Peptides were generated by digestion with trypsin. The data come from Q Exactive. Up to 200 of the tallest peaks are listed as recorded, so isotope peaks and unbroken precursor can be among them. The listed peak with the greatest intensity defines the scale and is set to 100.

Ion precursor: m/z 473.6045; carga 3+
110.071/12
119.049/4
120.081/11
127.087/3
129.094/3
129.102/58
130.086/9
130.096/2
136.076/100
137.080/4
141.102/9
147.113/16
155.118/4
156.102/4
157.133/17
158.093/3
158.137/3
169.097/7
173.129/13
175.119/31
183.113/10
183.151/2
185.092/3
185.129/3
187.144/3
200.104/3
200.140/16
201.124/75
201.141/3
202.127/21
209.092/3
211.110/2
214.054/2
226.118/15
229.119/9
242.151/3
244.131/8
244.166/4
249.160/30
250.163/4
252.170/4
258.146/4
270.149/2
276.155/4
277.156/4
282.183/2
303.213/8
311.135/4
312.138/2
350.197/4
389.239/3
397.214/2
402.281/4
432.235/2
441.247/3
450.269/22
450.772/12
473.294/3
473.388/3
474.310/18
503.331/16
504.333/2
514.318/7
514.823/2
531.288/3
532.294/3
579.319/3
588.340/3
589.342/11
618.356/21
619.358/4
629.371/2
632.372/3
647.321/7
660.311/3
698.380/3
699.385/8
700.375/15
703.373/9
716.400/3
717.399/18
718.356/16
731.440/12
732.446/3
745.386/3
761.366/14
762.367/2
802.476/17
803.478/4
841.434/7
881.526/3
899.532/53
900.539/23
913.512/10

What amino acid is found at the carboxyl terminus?
It is arginine (R).

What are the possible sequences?
YLDKPALDTVKR (firm, 99%)

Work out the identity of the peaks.
136.076 (imm Y), 899.532 (y(8)), 175.119 (y(1)), 249.160 (a(2)), 900.539 (y(8) isotope), 450.269 (y(8)++), 618.356 (y(5)), 802.476 (y(7)), 503.331 (y(4)), 731.440 (y(6)), 450.772 (y(8)++ isotope), 303.213 (y(2)), 514.318 (y(9)++), 803.478 (y(7) isotope), 252.170 (y(4)++), 137.080 (imm Y isotope), 619.358 (y(5) isotope), 402.281 (y(3)), 250.163 (a(2) isotope), 881.526 (y(8)-H2O), 732.446 (y(6) isotope), 158.093 (y(1)-NH3), 514.823 (y(9)++ isotope), 504.333 (y(4) isotope), 282.183 (int. PAL)